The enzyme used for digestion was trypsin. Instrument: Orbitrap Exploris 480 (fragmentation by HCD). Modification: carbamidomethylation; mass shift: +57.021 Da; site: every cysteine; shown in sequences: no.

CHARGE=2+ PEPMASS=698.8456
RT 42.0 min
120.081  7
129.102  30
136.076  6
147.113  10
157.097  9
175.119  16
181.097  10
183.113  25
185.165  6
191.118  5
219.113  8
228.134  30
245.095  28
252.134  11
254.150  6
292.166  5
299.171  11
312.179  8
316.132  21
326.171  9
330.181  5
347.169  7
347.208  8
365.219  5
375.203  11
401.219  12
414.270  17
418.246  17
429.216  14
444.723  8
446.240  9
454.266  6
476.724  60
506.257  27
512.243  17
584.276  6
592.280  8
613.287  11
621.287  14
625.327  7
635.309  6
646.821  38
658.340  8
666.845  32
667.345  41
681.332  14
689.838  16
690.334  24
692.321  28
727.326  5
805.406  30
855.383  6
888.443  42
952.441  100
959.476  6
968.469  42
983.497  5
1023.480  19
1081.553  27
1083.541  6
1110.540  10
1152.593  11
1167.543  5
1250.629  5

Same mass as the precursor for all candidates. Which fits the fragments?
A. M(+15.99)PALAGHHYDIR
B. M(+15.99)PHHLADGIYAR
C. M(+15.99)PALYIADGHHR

Option C: M(+15.99)PALYIADGHHR. Looking at matched b and y ions, we get 8 for A, 4 for B and 14 for C.

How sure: 99%
Identified fragments: 136.076 is Imm-Y, 175.119 is y1, 181.097 is b2-CH4SO, 245.095 is b2, 252.134 is b3-CH4SO, 312.179 is y2, 316.132 is b3, 365.219 is b4-CH4SO, 401.219 is a4, 429.216 is b4, 506.257 is y4, 592.280 is b5, 621.287 is y5, 625.327 is y11++, 666.845 is prec-CH4SO++, 667.345 is prec-CH4SO++ isotope, 689.838 is prec-H2O++, 690.334 is prec-NH3++, 692.321 is y6, 805.406 is y7, 968.469 is y8, 1081.553 is y9, 1152.593 is y10
Another precursor seems to contribute: GVAFAPGANPM(+15.99)HGR/2 at m/z 699.34, with 157.097 is b2, 228.134 is b3, 375.203 is b4, 446.240 is b5, 613.287 is y5, 727.326 is y6, 855.383 is y8, 952.441 is y9, 1023.480 is y10